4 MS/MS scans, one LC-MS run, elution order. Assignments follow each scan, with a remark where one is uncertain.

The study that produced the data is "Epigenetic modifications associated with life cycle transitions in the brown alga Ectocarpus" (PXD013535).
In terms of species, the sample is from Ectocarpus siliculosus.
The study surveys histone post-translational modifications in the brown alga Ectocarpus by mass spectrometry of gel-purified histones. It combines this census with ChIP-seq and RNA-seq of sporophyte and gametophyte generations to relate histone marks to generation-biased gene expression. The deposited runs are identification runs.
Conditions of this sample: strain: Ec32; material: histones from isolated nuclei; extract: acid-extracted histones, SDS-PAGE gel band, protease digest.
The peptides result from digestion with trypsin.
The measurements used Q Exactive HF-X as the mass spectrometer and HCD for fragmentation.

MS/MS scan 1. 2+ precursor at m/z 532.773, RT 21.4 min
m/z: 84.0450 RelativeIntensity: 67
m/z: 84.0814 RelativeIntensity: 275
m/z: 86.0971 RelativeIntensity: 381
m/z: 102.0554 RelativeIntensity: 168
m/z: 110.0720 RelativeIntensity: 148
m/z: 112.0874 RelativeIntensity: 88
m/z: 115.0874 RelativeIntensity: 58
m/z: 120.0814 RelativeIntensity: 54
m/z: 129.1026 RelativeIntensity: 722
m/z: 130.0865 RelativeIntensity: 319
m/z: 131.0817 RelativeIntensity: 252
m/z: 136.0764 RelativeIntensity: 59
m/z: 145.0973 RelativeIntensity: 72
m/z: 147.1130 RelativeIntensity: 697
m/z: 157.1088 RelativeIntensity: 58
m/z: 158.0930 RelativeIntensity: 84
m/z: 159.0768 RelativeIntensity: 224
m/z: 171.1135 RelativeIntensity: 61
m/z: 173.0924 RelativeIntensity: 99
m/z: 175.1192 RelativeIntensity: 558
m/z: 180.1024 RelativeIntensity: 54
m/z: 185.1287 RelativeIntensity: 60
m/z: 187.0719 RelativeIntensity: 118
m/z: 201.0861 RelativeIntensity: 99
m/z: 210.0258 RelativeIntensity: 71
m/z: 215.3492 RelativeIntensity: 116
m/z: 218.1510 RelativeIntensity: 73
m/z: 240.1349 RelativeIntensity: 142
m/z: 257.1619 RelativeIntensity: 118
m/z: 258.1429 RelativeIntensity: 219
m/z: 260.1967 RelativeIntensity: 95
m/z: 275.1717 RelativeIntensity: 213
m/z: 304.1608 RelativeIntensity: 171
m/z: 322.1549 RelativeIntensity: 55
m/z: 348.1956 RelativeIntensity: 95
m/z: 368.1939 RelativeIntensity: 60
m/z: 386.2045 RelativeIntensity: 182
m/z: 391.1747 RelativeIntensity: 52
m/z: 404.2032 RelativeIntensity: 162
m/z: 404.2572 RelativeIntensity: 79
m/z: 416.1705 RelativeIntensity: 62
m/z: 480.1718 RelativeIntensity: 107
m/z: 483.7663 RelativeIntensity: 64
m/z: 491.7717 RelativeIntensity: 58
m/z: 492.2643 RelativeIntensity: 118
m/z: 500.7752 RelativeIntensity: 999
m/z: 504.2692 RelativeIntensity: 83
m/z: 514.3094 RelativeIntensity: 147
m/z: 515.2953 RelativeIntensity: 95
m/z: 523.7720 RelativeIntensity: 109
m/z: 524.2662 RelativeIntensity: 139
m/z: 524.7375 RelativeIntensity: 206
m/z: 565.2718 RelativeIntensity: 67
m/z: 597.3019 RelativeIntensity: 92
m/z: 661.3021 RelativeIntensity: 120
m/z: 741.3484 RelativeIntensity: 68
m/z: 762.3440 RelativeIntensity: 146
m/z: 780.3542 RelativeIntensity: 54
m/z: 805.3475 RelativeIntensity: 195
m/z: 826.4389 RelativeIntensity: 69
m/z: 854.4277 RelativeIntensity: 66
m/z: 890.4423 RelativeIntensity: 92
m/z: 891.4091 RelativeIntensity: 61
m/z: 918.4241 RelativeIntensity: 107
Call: RLM[Oxidation]EN[Deamidated]GSIK
P(correct): 25%
Fragment annotation:
m/z: 84.0450 RelativeIntensity: 67 ion: imm E-H2O
m/z: 84.0814 RelativeIntensity: 275 ion: imm K-NH3
m/z: 86.0971 RelativeIntensity: 381 ion: imm L/I
m/z: 102.0554 RelativeIntensity: 168 ion: imm E
m/z: 110.0720 RelativeIntensity: 148 ion: ?
m/z: 112.0874 RelativeIntensity: 88 ion: imm R-NH3
m/z: 115.0874 RelativeIntensity: 58 ion: ?
m/z: 120.0814 RelativeIntensity: 54 ion: ?
m/z: 129.1026 RelativeIntensity: 722 ion: y(1)-H2O
m/z: 130.0865 RelativeIntensity: 319 ion: y(1)-NH3
m/z: 131.0817 RelativeIntensity: 252 ion: ?
m/z: 136.0764 RelativeIntensity: 59 ion: ?
m/z: 145.0973 RelativeIntensity: 72 ion: ?
m/z: 147.1130 RelativeIntensity: 697 ion: y(1)
m/z: 157.1088 RelativeIntensity: 58 ion: ?
m/z: 158.0930 RelativeIntensity: 84 ion: ?
m/z: 159.0768 RelativeIntensity: 224 ion: ?
m/z: 171.1135 RelativeIntensity: 61 ion: ?
m/z: 173.0924 RelativeIntensity: 99 ion: ?
m/z: 175.1192 RelativeIntensity: 558 ion: ?
m/z: 180.1024 RelativeIntensity: 54 ion: ?
m/z: 185.1287 RelativeIntensity: 60 ion: ?
m/z: 187.0719 RelativeIntensity: 118 ion: ?
m/z: 201.0861 RelativeIntensity: 99 ion: ?
m/z: 210.0258 RelativeIntensity: 71 ion: ?
m/z: 215.3492 RelativeIntensity: 116 ion: ?
m/z: 218.1510 RelativeIntensity: 73 ion: ?
m/z: 240.1349 RelativeIntensity: 142 ion: internal-GSI-H2O
m/z: 257.1619 RelativeIntensity: 118 ion: ?
m/z: 258.1429 RelativeIntensity: 219 ion: internal-GSI
m/z: 260.1967 RelativeIntensity: 95 ion: y(2)
m/z: 275.1717 RelativeIntensity: 213 ion: ?
m/z: 304.1608 RelativeIntensity: 171 ion: ?
m/z: 322.1549 RelativeIntensity: 55 ion: ?
m/z: 348.1956 RelativeIntensity: 95 ion: ?
m/z: 368.1939 RelativeIntensity: 60 ion: ?
m/z: 386.2045 RelativeIntensity: 182 ion: ?
m/z: 391.1747 RelativeIntensity: 52 ion: ?
m/z: 404.2032 RelativeIntensity: 162 ion: ?
m/z: 404.2572 RelativeIntensity: 79 ion: y(4)
m/z: 416.1705 RelativeIntensity: 62 ion: ?
m/z: 480.1718 RelativeIntensity: 107 ion: ?
m/z: 483.7663 RelativeIntensity: 64 ion: ?
m/z: 491.7717 RelativeIntensity: 58 ion: ?
m/z: 492.2643 RelativeIntensity: 118 ion: ?
m/z: 500.7752 RelativeIntensity: 999 ion: p-CH4SO++
m/z: 504.2692 RelativeIntensity: 83 ion: ?
m/z: 514.3094 RelativeIntensity: 147 ion: ?
m/z: 515.2953 RelativeIntensity: 95 ion: ?
m/z: 523.7720 RelativeIntensity: 109 ion: p-H2O++
m/z: 524.2662 RelativeIntensity: 139 ion: p-NH3++
m/z: 524.7375 RelativeIntensity: 206 ion: ?
m/z: 565.2718 RelativeIntensity: 67 ion: ?
m/z: 597.3019 RelativeIntensity: 92 ion: b(5)-CH4SO
m/z: 661.3021 RelativeIntensity: 120 ion: b(5)
m/z: 741.3484 RelativeIntensity: 68 ion: b(7)-CH4SO
m/z: 762.3440 RelativeIntensity: 146 ion: ?
m/z: 780.3542 RelativeIntensity: 54 ion: ?
m/z: 805.3475 RelativeIntensity: 195 ion: b(7)
m/z: 826.4389 RelativeIntensity: 69 ion: ?
m/z: 854.4277 RelativeIntensity: 66 ion: ?
m/z: 890.4423 RelativeIntensity: 92 ion: y(8)-H2O
m/z: 891.4091 RelativeIntensity: 61 ion: y(8)-NH3
m/z: 918.4241 RelativeIntensity: 107 ion: b(8)

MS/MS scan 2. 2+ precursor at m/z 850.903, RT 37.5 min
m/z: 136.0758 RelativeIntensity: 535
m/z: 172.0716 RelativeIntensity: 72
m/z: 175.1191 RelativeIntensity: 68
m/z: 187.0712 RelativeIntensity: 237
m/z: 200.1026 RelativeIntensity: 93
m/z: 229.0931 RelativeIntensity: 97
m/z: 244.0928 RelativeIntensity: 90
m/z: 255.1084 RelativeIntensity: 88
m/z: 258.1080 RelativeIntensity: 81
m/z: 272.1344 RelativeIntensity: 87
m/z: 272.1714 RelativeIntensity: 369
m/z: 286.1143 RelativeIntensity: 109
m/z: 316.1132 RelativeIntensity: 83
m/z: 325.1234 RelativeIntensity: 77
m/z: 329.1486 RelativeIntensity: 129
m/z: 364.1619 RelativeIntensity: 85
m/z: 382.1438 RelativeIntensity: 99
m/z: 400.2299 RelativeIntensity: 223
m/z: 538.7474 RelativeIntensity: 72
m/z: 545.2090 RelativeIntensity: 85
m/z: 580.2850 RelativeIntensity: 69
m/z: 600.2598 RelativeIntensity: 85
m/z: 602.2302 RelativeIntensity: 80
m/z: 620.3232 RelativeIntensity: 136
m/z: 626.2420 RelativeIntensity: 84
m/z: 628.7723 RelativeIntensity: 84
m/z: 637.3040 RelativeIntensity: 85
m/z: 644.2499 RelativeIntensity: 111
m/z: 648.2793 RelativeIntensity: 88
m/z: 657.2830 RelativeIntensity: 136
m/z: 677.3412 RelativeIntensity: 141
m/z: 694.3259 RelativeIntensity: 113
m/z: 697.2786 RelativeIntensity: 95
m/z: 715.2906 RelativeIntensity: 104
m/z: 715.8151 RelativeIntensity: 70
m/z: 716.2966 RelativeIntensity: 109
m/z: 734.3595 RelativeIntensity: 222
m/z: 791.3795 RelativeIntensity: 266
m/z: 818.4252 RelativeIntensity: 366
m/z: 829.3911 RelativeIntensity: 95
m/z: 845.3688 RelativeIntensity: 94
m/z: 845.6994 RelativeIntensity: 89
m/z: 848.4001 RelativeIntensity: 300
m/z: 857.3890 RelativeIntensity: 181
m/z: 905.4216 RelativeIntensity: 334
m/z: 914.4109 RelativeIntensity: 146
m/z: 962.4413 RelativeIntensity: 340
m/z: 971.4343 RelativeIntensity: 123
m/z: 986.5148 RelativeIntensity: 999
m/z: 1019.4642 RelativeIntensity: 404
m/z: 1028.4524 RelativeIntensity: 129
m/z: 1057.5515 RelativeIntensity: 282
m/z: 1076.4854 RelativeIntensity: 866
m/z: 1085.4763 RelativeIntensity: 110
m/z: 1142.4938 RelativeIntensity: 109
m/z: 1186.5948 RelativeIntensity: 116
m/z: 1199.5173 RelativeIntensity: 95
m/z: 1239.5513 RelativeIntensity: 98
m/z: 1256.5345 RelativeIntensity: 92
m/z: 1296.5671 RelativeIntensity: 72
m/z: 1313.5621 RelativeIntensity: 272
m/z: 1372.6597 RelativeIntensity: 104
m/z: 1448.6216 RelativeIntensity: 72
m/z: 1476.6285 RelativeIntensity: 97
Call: AAGEGEEAPAPTASDISK
P(correct): 90%
Fragment annotation:
m/z: 136.0758 RelativeIntensity: 535 ion: ?
m/z: 172.0716 RelativeIntensity: 72 ion: ?
m/z: 175.1191 RelativeIntensity: 68 ion: ?
m/z: 187.0712 RelativeIntensity: 237 ion: ?
m/z: 200.1026 RelativeIntensity: 93 ion: b(3)
m/z: 229.0931 RelativeIntensity: 97 ion: ?
m/z: 244.0928 RelativeIntensity: 90 ion: internal-GEG
m/z: 255.1084 RelativeIntensity: 88 ion: ?
m/z: 258.1080 RelativeIntensity: 81 ion: internal-AGE
m/z: 272.1344 RelativeIntensity: 87 ion: ?
m/z: 272.1714 RelativeIntensity: 369 ion: ?
m/z: 286.1143 RelativeIntensity: 109 ion: ?
m/z: 316.1132 RelativeIntensity: 83 ion: internal-EGE
m/z: 325.1234 RelativeIntensity: 77 ion: ?
m/z: 329.1486 RelativeIntensity: 129 ion: b(4)
m/z: 364.1619 RelativeIntensity: 85 ion: ?
m/z: 382.1438 RelativeIntensity: 99 ion: ?
m/z: 400.2299 RelativeIntensity: 223 ion: ?
m/z: 538.7474 RelativeIntensity: 72 ion: ?
m/z: 545.2090 RelativeIntensity: 85 ion: ?
m/z: 580.2850 RelativeIntensity: 69 ion: ?
m/z: 600.2598 RelativeIntensity: 85 ion: ?
m/z: 602.2302 RelativeIntensity: 80 ion: ?
m/z: 620.3232 RelativeIntensity: 136 ion: y(6)
m/z: 626.2420 RelativeIntensity: 84 ion: b(7)-H2O
m/z: 628.7723 RelativeIntensity: 84 ion: ?
m/z: 637.3040 RelativeIntensity: 85 ion: ?
m/z: 644.2499 RelativeIntensity: 111 ion: b(7)
m/z: 648.2793 RelativeIntensity: 88 ion: ?
m/z: 657.2830 RelativeIntensity: 136 ion: ?
m/z: 677.3412 RelativeIntensity: 141 ion: ?
m/z: 694.3259 RelativeIntensity: 113 ion: ?
m/z: 697.2786 RelativeIntensity: 95 ion: b(8)-H2O
m/z: 715.2906 RelativeIntensity: 104 ion: b(8)
m/z: 715.8151 RelativeIntensity: 70 ion: ?
m/z: 716.2966 RelativeIntensity: 109 ion: ?
m/z: 734.3595 RelativeIntensity: 222 ion: ?
m/z: 791.3795 RelativeIntensity: 266 ion: ?
m/z: 818.4252 RelativeIntensity: 366 ion: y(8)
m/z: 829.3911 RelativeIntensity: 95 ion: ?
m/z: 845.3688 RelativeIntensity: 94 ion: ?
m/z: 845.6994 RelativeIntensity: 89 ion: ?
m/z: 848.4001 RelativeIntensity: 300 ion: ?
m/z: 857.3890 RelativeIntensity: 181 ion: ?
m/z: 905.4216 RelativeIntensity: 334 ion: ?
m/z: 914.4109 RelativeIntensity: 146 ion: ?
m/z: 962.4413 RelativeIntensity: 340 ion: ?
m/z: 971.4343 RelativeIntensity: 123 ion: ?
m/z: 986.5148 RelativeIntensity: 999 ion: y(10)
m/z: 1019.4642 RelativeIntensity: 404 ion: ?
m/z: 1028.4524 RelativeIntensity: 129 ion: ?
m/z: 1057.5515 RelativeIntensity: 282 ion: y(11)
m/z: 1076.4854 RelativeIntensity: 866 ion: ?
m/z: 1085.4763 RelativeIntensity: 110 ion: ?
m/z: 1142.4938 RelativeIntensity: 109 ion: ?
m/z: 1186.5948 RelativeIntensity: 116 ion: y(12)
m/z: 1199.5173 RelativeIntensity: 95 ion: ?
m/z: 1239.5513 RelativeIntensity: 98 ion: b(14)
m/z: 1256.5345 RelativeIntensity: 92 ion: ?
m/z: 1296.5671 RelativeIntensity: 72 ion: ?
m/z: 1313.5621 RelativeIntensity: 272 ion: ?
m/z: 1372.6597 RelativeIntensity: 104 ion: y(14)
m/z: 1448.6216 RelativeIntensity: 72 ion: ?
m/z: 1476.6285 RelativeIntensity: 97 ion: ?

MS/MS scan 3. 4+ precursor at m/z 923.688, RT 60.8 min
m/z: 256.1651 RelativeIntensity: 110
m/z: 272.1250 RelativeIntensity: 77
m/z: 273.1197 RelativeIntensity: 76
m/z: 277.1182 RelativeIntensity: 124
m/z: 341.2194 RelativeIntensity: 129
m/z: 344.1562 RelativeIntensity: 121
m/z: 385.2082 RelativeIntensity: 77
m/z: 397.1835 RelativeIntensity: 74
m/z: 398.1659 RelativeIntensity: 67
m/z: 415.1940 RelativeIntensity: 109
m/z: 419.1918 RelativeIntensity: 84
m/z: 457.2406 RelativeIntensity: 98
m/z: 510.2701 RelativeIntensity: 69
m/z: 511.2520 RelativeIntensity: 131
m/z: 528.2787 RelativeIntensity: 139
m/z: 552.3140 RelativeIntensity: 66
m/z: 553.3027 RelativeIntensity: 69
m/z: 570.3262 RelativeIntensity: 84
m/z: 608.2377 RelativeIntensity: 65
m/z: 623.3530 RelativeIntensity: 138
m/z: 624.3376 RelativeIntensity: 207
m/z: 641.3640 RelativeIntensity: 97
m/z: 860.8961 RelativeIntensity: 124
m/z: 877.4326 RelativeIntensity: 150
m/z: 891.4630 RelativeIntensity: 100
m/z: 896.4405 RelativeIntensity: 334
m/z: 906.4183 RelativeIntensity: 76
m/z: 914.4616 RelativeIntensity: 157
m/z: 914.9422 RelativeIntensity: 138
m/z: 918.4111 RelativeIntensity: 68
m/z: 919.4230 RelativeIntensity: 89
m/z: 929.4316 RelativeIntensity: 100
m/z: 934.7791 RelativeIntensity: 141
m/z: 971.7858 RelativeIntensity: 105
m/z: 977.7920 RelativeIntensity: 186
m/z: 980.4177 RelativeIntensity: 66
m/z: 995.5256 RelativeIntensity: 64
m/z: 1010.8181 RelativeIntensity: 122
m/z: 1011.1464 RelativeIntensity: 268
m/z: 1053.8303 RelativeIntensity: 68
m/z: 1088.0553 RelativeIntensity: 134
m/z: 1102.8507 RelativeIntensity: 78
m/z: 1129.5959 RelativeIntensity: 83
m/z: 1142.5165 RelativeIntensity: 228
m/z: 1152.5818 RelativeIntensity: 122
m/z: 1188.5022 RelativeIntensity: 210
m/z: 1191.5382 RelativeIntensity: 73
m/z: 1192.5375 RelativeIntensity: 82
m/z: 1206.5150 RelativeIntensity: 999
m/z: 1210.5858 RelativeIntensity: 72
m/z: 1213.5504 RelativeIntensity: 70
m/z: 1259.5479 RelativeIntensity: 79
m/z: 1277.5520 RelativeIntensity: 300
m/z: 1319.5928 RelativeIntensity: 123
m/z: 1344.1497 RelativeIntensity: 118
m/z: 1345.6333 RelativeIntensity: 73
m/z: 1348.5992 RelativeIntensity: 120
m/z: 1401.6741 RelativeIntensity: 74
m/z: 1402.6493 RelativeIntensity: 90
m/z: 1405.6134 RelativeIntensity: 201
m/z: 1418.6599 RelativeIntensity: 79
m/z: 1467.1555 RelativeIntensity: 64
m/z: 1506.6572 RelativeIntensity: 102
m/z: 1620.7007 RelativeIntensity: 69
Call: IAAEFEVEDGPNDEGEMFERPAKPSDRIPGPYK as its M+1 isotope
P(correct): 75%
Competing matches: IAAEFEVEDGPN[Deamidated]DEGEMFERPAKPSDRIPGPYK (prob. 10%)
Fragment annotation for the leading candidate:
m/z: 256.1651 RelativeIntensity: 110 ion: b(3)
m/z: 272.1250 RelativeIntensity: 77 ion: internal-AAE
m/z: 273.1197 RelativeIntensity: 76 ion: ?
m/z: 277.1182 RelativeIntensity: 124 ion: ?
m/z: 341.2194 RelativeIntensity: 129 ion: ?
m/z: 344.1562 RelativeIntensity: 121 ion: ?
m/z: 385.2082 RelativeIntensity: 77 ion: b(4)
m/z: 397.1835 RelativeIntensity: 74 ion: ?
m/z: 398.1659 RelativeIntensity: 67 ion: ?
m/z: 415.1940 RelativeIntensity: 109 ion: ?
m/z: 419.1918 RelativeIntensity: 84 ion: internal-AAEF
m/z: 457.2406 RelativeIntensity: 98 ion: ?
m/z: 510.2701 RelativeIntensity: 69 ion: ?
m/z: 511.2520 RelativeIntensity: 131 ion: ?
m/z: 528.2787 RelativeIntensity: 139 ion: ?
m/z: 552.3140 RelativeIntensity: 66 ion: ?
m/z: 553.3027 RelativeIntensity: 69 ion: ?
m/z: 570.3262 RelativeIntensity: 84 ion: ?
m/z: 608.2377 RelativeIntensity: 65 ion: ?
m/z: 623.3530 RelativeIntensity: 138 ion: ?
m/z: 624.3376 RelativeIntensity: 207 ion: ?
m/z: 641.3640 RelativeIntensity: 97 ion: ?
m/z: 860.8961 RelativeIntensity: 124 ion: ?
m/z: 877.4326 RelativeIntensity: 150 ion: y(23)+++
m/z: 891.4630 RelativeIntensity: 100 ion: ?
m/z: 896.4405 RelativeIntensity: 334 ion: y(24)+++
m/z: 906.4183 RelativeIntensity: 76 ion: ?
m/z: 914.4616 RelativeIntensity: 157 ion: ?
m/z: 914.9422 RelativeIntensity: 138 ion: ?
m/z: 918.4111 RelativeIntensity: 68 ion: ?
m/z: 919.4230 RelativeIntensity: 89 ion: ?
m/z: 929.4316 RelativeIntensity: 100 ion: ?
m/z: 934.7791 RelativeIntensity: 141 ion: y(25)+++
m/z: 971.7858 RelativeIntensity: 105 ion: ?
m/z: 977.7920 RelativeIntensity: 186 ion: y(26)+++
m/z: 980.4177 RelativeIntensity: 66 ion: ?
m/z: 995.5256 RelativeIntensity: 64 ion: ?
m/z: 1010.8181 RelativeIntensity: 122 ion: y(27)+++
m/z: 1011.1464 RelativeIntensity: 268 ion: y(27)+++ isotope
m/z: 1053.8303 RelativeIntensity: 68 ion: y(28)+++
m/z: 1088.0553 RelativeIntensity: 134 ion: y(19)++
m/z: 1102.8507 RelativeIntensity: 78 ion: y(29)+++
m/z: 1129.5959 RelativeIntensity: 83 ion: y(10)
m/z: 1142.5165 RelativeIntensity: 228 ion: ?
m/z: 1152.5818 RelativeIntensity: 122 ion: y(20)++
m/z: 1188.5022 RelativeIntensity: 210 ion: ?
m/z: 1191.5382 RelativeIntensity: 73 ion: ?
m/z: 1192.5375 RelativeIntensity: 82 ion: ?
m/z: 1206.5150 RelativeIntensity: 999 ion: ?
m/z: 1210.5858 RelativeIntensity: 72 ion: ?
m/z: 1213.5504 RelativeIntensity: 70 ion: ?
m/z: 1259.5479 RelativeIntensity: 79 ion: ?
m/z: 1277.5520 RelativeIntensity: 300 ion: ?
m/z: 1319.5928 RelativeIntensity: 123 ion: ?
m/z: 1344.1497 RelativeIntensity: 118 ion: y(24)++
m/z: 1345.6333 RelativeIntensity: 73 ion: ?
m/z: 1348.5992 RelativeIntensity: 120 ion: ?
m/z: 1401.6741 RelativeIntensity: 74 ion: y(25)++
m/z: 1402.6493 RelativeIntensity: 90 ion: ?
m/z: 1405.6134 RelativeIntensity: 201 ion: ?
m/z: 1418.6599 RelativeIntensity: 79 ion: ?
m/z: 1467.1555 RelativeIntensity: 64 ion: ?
m/z: 1506.6572 RelativeIntensity: 102 ion: ?
m/z: 1620.7007 RelativeIntensity: 69 ion: ?

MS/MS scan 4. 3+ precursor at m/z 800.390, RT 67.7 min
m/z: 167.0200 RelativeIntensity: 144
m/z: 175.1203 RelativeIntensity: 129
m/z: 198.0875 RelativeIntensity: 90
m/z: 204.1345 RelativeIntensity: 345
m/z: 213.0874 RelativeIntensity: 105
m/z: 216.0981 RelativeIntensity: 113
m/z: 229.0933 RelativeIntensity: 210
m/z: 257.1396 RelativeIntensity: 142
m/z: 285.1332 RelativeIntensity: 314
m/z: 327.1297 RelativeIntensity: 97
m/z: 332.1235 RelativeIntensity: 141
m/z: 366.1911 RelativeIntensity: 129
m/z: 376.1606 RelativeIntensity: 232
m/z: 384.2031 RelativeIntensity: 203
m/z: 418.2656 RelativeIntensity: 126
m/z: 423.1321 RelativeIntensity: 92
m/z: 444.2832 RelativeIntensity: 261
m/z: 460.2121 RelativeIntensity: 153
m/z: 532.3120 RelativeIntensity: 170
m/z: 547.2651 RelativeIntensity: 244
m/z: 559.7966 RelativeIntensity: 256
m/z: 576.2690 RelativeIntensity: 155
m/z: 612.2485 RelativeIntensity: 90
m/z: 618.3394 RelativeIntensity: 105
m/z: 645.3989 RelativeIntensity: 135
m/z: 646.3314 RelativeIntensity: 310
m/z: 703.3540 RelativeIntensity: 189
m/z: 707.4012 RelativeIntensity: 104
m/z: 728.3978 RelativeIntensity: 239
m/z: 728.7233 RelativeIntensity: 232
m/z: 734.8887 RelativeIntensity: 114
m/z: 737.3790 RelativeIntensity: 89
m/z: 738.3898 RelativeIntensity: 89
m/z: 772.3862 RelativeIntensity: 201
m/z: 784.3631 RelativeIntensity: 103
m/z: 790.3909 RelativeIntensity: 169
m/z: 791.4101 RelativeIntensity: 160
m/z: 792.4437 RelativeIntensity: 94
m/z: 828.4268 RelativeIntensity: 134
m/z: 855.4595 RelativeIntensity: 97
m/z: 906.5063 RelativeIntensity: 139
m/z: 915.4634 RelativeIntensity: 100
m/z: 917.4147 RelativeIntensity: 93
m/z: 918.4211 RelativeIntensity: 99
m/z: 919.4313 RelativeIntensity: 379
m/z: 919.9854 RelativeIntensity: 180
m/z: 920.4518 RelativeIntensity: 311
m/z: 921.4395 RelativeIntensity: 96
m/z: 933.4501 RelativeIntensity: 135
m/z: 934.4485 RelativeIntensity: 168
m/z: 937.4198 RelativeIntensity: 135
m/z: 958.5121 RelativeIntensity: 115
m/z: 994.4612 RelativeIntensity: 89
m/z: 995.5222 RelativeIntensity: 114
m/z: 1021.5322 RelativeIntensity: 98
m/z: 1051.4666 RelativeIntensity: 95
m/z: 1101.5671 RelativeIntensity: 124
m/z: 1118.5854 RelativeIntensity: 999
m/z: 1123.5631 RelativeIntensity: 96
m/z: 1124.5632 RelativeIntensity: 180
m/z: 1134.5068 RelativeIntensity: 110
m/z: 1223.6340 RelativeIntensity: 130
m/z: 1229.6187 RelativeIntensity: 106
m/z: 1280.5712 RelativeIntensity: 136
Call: HFVYVGSM[Oxidation]GGTQPDNFLNTIGK as its M+1 isotope
P(correct): 99%
Fragment annotation:
m/z: 167.0200 RelativeIntensity: 144 ion: ?
m/z: 175.1203 RelativeIntensity: 129 ion: ?
m/z: 198.0875 RelativeIntensity: 90 ion: internal-NT-H2O
m/z: 204.1345 RelativeIntensity: 345 ion: y(2)
m/z: 213.0874 RelativeIntensity: 105 ion: internal-PD
m/z: 216.0981 RelativeIntensity: 113 ion: internal-NT
m/z: 229.0933 RelativeIntensity: 210 ion: ?
m/z: 257.1396 RelativeIntensity: 142 ion: a(2)
m/z: 285.1332 RelativeIntensity: 314 ion: b(2)
m/z: 327.1297 RelativeIntensity: 97 ion: internal-PDN
m/z: 332.1235 RelativeIntensity: 141 ion: ?
m/z: 366.1911 RelativeIntensity: 129 ion: b(3)-H2O
m/z: 376.1606 RelativeIntensity: 232 ion: ?
m/z: 384.2031 RelativeIntensity: 203 ion: b(3)
m/z: 418.2656 RelativeIntensity: 126 ion: y(4)
m/z: 423.1321 RelativeIntensity: 92 ion: ?
m/z: 444.2832 RelativeIntensity: 261 ion: ?
m/z: 460.2121 RelativeIntensity: 153 ion: b(8)-H2O++
m/z: 532.3120 RelativeIntensity: 170 ion: y(5)
m/z: 547.2651 RelativeIntensity: 244 ion: b(4)
m/z: 559.7966 RelativeIntensity: 256 ion: y(10)++
m/z: 576.2690 RelativeIntensity: 155 ion: ?
m/z: 612.2485 RelativeIntensity: 90 ion: ?
m/z: 618.3394 RelativeIntensity: 105 ion: a(5)
m/z: 645.3989 RelativeIntensity: 135 ion: y(6)
m/z: 646.3314 RelativeIntensity: 310 ion: b(5)
m/z: 703.3540 RelativeIntensity: 189 ion: b(6)
m/z: 707.4012 RelativeIntensity: 104 ion: ?
m/z: 728.3978 RelativeIntensity: 239 ion: ?
m/z: 728.7233 RelativeIntensity: 232 ion: ?
m/z: 734.8887 RelativeIntensity: 114 ion: ?
m/z: 737.3790 RelativeIntensity: 89 ion: ?
m/z: 738.3898 RelativeIntensity: 89 ion: ?
m/z: 772.3862 RelativeIntensity: 201 ion: b(7)-H2O
m/z: 784.3631 RelativeIntensity: 103 ion: ?
m/z: 790.3909 RelativeIntensity: 169 ion: b(7)
m/z: 791.4101 RelativeIntensity: 160 ion: ?
m/z: 792.4437 RelativeIntensity: 94 ion: ?
m/z: 828.4268 RelativeIntensity: 134 ion: ?
m/z: 855.4595 RelativeIntensity: 97 ion: ?
m/z: 906.5063 RelativeIntensity: 139 ion: y(8)
m/z: 915.4634 RelativeIntensity: 100 ion: ?
m/z: 917.4147 RelativeIntensity: 93 ion: ?
m/z: 918.4211 RelativeIntensity: 99 ion: ?
m/z: 919.4313 RelativeIntensity: 379 ion: ?
m/z: 919.9854 RelativeIntensity: 180 ion: ?
m/z: 920.4518 RelativeIntensity: 311 ion: ?
m/z: 921.4395 RelativeIntensity: 96 ion: ?
m/z: 933.4501 RelativeIntensity: 135 ion: ?
m/z: 934.4485 RelativeIntensity: 168 ion: ?
m/z: 937.4198 RelativeIntensity: 135 ion: b(8)
m/z: 958.5121 RelativeIntensity: 115 ion: ?
m/z: 994.4612 RelativeIntensity: 89 ion: ?
m/z: 995.5222 RelativeIntensity: 114 ion: ?
m/z: 1021.5322 RelativeIntensity: 98 ion: y(9)
m/z: 1051.4666 RelativeIntensity: 95 ion: b(10)
m/z: 1101.5671 RelativeIntensity: 124 ion: y(10)-NH3
m/z: 1118.5854 RelativeIntensity: 999 ion: y(10)
m/z: 1123.5631 RelativeIntensity: 96 ion: ?
m/z: 1124.5632 RelativeIntensity: 180 ion: ?
m/z: 1134.5068 RelativeIntensity: 110 ion: b(11)-H2O
m/z: 1223.6340 RelativeIntensity: 130 ion: ?
m/z: 1229.6187 RelativeIntensity: 106 ion: y(11)-NH3
m/z: 1280.5712 RelativeIntensity: 136 ion: b(12)